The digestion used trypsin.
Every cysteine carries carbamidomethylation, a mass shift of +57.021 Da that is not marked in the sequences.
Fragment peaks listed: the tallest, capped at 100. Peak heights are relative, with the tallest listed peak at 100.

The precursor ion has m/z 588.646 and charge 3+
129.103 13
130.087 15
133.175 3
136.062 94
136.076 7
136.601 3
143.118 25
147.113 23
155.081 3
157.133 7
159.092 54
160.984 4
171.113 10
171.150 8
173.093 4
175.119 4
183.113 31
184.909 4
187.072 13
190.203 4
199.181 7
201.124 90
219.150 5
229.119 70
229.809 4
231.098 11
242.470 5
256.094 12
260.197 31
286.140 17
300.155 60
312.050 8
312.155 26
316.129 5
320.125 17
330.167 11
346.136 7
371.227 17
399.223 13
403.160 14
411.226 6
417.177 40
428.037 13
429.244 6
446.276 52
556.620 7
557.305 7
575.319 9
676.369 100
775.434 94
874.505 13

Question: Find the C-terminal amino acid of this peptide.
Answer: The residue is lysine (K).

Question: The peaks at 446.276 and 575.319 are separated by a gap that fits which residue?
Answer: The spacing of 129.043 matches glutamate (E), whose residue mass is 129.043.

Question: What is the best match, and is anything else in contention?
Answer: IDAVFGDTAVVTEWLK (prob. 0.99)

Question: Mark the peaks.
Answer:
- y1, 147.113
- y2, 260.197
- y3, 446.276
- y4, 575.319
- y5, 676.369
- y6, 775.434
- y7, 874.505
- b2, 229.119
- b3, 300.155
- b4, 399.223
- y1-H2O, 129.103
- y1-NH3, 130.087
- y3-NH3, 429.244
- y4-H2O, 557.305
- a2, 201.124
- a4, 371.227
- internal AV-CO, 143.118
- internal TA-H2O, 155.081
- internal AV, 171.113
- internal TA, 173.093
- internal DA, 187.072
- internal TE, 231.098
- internal DAV, 286.140
- internal VTE-H2O, 312.155
- internal EW, 316.129
- internal FGD, 320.125
- internal VTE, 330.167
- internal TEW, 417.177
- Imm-W, 159.092